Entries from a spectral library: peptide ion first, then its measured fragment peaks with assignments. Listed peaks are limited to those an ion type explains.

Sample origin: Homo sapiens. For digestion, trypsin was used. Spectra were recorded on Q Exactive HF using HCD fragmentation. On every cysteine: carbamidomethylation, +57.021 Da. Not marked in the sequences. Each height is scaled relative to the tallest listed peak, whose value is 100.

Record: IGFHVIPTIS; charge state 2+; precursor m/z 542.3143
106.050 : 12 <y(1)>
110.072 : 18 <imm. H>
120.081 : 32 <imm. F>
181.097 : 14 <PT-H2O internal>
199.109 : 11 <PT internal>
219.133 : 12 <y(2)>
455.242 : 13 <b(4)>
526.315 : 16 <a(5)>
554.310 : 100 <b(5)>
667.393 : 82 <b(6)>
847.482 : 20 <b(8)-H2O>
Confidence: firm, 99%